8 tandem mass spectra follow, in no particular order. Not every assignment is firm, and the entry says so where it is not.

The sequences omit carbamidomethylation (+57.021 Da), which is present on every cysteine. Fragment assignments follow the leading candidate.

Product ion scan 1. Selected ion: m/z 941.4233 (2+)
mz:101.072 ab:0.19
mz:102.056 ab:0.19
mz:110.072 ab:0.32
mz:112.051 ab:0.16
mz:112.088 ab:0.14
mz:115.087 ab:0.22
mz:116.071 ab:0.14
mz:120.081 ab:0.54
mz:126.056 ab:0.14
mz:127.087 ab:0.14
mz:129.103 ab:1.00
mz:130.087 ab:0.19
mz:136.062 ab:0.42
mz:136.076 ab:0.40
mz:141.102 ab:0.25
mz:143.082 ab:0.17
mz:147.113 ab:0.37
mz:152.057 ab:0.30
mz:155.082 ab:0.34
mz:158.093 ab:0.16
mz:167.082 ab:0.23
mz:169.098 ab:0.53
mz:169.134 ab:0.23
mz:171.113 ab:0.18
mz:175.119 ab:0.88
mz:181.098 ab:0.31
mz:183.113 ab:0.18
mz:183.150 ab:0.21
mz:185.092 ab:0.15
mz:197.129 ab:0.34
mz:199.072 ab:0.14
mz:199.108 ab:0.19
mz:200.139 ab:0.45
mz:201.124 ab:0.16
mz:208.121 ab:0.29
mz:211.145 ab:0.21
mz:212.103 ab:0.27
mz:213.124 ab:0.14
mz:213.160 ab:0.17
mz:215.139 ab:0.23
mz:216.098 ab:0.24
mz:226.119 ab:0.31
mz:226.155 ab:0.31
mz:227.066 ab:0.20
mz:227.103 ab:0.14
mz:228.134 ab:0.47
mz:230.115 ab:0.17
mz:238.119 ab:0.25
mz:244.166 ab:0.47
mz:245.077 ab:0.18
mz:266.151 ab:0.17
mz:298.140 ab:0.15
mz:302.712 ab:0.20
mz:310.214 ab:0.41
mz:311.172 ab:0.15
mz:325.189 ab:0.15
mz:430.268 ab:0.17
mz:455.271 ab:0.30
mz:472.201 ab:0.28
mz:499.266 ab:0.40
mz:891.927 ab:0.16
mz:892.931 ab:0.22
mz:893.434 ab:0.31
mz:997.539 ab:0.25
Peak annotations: none
Candidate: no confident match

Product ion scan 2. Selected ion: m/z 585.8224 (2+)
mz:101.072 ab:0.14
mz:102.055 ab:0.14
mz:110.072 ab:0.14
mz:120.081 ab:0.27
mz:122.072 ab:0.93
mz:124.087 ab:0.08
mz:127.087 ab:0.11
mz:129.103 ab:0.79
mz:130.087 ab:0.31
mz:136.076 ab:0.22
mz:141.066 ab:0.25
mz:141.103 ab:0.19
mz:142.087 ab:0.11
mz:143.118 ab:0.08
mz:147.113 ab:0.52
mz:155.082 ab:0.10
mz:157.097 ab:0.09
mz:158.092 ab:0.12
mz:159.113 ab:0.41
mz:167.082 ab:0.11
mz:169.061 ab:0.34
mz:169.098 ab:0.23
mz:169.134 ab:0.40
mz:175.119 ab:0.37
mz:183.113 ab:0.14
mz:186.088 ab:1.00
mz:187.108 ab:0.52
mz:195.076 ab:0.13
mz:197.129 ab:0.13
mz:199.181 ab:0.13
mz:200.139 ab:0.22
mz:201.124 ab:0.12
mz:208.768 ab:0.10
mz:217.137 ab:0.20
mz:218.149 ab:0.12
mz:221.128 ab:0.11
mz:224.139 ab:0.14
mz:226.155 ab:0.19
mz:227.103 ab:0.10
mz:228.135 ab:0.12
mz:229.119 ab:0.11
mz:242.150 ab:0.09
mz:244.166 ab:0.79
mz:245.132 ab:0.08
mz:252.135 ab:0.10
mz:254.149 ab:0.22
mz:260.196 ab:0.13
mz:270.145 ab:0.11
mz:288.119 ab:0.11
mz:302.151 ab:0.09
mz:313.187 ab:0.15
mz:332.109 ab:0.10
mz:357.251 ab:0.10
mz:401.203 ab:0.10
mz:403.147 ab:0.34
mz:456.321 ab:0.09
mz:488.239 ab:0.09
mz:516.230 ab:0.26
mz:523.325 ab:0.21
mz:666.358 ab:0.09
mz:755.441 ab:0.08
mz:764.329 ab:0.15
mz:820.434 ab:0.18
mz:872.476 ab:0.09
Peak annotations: y1 +K (147.113); y2 +P (244.166); y3 +I (357.251); y8 (872.476); b2 +AN (186.088); y1-H2O (129.103); y1-NH3 (130.087); y2-H2O (226.155); b2-NH3 (169.061); a2 (158.092); int. TDA (288.119); int. DTD (332.109); int. TDAI (401.203); int. DTDA (403.147)
Candidate: ANIDTDAIIPK
Confidence: highly likely
Other possibilities: none
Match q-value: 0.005
Taxon: Neurospora crassa

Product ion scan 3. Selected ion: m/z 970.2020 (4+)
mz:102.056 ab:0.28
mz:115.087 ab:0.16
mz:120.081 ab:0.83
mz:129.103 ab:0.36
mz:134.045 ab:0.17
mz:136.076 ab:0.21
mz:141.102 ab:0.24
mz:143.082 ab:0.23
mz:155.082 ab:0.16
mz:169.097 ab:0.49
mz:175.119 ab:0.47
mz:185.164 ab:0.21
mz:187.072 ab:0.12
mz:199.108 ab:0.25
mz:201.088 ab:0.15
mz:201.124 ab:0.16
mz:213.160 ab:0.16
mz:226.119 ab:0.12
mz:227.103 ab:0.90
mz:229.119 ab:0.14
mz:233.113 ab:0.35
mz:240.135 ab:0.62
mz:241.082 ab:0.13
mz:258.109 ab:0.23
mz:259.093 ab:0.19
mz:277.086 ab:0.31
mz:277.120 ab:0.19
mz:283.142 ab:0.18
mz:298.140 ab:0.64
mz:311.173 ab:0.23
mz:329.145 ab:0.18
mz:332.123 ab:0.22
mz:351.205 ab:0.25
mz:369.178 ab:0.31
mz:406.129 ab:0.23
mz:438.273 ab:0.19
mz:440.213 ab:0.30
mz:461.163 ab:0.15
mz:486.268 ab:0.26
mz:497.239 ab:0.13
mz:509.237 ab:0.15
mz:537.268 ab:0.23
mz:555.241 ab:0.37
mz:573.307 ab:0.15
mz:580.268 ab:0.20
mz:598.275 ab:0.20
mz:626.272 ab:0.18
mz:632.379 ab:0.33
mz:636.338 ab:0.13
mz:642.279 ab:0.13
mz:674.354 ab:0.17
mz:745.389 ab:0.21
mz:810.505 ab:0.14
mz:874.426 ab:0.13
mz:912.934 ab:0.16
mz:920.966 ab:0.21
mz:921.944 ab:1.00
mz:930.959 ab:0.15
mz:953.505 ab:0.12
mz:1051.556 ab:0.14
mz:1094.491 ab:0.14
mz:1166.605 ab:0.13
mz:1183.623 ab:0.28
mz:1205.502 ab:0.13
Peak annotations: none
Candidate: no confident match

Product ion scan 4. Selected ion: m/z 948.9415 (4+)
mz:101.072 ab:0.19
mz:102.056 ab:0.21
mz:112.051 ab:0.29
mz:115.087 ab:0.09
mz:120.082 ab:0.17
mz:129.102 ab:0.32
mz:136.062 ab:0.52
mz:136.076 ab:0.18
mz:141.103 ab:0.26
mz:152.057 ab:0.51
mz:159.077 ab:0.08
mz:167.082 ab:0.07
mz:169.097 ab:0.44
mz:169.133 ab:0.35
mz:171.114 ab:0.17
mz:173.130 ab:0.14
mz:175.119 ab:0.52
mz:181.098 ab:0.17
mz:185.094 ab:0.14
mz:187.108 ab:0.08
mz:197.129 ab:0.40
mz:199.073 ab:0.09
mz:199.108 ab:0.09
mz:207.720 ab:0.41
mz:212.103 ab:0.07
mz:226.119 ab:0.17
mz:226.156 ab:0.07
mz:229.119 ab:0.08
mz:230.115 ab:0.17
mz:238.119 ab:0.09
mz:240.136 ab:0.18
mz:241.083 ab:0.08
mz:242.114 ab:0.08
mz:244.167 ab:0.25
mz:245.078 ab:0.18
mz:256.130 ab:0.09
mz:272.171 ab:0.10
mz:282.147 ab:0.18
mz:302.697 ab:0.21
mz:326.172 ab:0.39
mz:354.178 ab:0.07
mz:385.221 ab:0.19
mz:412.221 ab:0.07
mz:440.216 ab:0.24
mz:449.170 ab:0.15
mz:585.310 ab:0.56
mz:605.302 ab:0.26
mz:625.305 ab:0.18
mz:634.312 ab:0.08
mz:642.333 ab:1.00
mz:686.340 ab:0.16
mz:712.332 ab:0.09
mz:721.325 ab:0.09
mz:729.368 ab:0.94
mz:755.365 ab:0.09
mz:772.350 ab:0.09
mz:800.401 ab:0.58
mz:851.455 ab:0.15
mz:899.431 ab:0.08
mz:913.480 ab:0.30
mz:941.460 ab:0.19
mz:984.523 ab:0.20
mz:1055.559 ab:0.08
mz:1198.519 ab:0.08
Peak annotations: none
Candidate: no reliable match

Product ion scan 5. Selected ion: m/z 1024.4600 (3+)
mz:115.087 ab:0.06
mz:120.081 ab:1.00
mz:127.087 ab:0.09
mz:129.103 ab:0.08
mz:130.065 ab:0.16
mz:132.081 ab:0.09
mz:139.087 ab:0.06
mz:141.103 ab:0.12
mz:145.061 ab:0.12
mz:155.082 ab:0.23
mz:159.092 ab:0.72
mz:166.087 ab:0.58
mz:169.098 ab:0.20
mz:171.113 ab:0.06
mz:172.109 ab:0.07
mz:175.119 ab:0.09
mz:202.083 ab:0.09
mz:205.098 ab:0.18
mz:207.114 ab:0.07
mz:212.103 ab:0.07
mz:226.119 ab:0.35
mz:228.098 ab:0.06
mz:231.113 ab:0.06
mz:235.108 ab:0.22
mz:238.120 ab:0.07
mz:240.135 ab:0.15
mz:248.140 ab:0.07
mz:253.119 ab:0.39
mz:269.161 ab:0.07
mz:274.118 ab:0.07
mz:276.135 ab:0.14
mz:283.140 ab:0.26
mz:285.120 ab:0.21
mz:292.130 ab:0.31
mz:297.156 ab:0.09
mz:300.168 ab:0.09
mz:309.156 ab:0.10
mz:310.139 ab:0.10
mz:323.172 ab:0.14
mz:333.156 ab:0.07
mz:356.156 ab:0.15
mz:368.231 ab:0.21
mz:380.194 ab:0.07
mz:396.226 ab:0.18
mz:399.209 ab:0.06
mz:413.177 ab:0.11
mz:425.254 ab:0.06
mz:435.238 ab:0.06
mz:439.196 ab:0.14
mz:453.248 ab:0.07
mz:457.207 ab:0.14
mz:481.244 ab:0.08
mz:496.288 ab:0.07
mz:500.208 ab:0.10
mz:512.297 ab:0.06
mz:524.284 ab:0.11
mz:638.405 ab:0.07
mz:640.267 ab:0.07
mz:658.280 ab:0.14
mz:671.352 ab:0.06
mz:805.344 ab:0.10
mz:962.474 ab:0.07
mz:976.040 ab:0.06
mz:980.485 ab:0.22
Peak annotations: none
Candidate: none found

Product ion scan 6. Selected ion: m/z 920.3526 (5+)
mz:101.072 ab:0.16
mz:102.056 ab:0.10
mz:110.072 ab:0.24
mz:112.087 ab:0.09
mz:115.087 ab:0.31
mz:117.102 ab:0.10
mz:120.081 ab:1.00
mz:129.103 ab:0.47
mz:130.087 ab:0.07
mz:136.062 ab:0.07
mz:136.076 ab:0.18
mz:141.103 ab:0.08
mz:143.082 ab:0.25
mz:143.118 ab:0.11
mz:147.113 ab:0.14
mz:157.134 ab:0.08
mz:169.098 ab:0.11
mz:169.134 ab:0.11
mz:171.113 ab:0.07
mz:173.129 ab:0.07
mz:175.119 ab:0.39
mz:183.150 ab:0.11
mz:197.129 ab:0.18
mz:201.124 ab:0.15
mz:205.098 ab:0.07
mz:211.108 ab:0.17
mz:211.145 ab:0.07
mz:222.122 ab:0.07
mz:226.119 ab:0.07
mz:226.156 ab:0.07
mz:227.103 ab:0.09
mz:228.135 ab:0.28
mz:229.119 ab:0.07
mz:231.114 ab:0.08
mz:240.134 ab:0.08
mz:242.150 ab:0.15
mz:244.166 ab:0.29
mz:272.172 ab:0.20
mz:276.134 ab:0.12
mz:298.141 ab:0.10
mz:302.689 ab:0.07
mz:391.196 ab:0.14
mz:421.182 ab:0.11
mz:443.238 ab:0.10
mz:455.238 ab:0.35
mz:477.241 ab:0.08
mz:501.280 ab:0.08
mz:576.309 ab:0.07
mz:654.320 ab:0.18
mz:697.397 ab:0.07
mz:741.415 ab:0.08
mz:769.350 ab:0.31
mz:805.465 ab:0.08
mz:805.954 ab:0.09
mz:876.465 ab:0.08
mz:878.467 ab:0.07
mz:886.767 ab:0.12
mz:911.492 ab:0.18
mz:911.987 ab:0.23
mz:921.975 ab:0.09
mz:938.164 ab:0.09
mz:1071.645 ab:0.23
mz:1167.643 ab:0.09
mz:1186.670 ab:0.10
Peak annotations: none
Candidate: none found

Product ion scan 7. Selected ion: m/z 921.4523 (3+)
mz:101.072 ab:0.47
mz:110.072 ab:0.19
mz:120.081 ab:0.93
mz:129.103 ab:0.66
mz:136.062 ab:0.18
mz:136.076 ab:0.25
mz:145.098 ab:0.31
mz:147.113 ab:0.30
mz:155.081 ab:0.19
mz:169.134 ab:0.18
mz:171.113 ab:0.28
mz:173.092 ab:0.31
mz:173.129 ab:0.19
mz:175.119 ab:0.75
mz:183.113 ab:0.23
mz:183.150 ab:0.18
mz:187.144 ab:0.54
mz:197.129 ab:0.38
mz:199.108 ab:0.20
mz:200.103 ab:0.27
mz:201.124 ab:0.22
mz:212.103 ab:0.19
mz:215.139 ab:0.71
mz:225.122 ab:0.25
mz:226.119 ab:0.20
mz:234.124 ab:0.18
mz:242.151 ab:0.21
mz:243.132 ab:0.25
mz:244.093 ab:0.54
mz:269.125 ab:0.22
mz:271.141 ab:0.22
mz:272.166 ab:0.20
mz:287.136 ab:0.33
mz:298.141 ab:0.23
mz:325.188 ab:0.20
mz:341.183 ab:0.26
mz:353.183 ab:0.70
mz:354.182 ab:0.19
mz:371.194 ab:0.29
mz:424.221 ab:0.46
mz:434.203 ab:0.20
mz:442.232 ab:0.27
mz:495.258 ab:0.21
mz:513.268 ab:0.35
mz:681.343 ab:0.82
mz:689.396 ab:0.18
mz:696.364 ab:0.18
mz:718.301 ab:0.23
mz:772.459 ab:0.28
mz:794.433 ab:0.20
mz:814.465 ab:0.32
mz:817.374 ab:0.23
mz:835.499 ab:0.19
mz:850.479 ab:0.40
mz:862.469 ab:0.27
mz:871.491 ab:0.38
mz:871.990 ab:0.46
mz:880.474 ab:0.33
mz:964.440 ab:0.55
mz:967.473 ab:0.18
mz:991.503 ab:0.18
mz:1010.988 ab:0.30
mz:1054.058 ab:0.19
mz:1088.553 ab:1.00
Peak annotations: none
Candidate: no reliable match

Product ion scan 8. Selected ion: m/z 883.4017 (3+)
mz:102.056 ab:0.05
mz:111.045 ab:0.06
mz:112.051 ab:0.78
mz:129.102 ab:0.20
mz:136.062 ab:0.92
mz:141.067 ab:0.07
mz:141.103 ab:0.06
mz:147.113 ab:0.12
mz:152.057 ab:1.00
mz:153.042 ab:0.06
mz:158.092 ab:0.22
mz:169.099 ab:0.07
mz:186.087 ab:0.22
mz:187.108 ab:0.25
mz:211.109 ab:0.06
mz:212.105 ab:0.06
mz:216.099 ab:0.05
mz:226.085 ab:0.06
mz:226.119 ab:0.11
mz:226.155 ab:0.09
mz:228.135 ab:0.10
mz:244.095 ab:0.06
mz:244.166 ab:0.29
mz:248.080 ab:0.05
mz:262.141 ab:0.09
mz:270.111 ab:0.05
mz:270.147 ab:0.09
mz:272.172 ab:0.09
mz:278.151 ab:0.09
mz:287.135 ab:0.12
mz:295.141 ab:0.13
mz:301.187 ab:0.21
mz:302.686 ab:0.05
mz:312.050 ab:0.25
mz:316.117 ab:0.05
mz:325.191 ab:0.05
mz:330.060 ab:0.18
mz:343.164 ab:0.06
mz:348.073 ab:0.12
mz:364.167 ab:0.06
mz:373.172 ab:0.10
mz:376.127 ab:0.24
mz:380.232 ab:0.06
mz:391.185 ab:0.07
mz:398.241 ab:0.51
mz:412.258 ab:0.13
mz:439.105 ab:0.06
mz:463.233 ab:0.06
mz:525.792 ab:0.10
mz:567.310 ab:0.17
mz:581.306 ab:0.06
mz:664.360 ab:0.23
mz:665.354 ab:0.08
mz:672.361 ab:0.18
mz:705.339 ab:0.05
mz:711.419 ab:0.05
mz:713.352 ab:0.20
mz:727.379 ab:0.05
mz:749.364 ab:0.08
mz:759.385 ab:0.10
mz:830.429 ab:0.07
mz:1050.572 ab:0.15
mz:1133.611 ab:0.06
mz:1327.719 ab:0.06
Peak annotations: none
Candidate: none found

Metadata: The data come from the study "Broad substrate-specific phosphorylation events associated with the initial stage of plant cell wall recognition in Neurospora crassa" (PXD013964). The biological material was derived from Neurospora crassa. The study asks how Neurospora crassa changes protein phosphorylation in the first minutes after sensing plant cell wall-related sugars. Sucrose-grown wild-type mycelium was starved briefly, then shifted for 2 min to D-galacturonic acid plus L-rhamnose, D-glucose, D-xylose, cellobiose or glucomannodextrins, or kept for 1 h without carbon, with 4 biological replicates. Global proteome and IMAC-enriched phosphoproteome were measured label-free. Protease used: trypsin. MS/MS acquired on Q Exactive.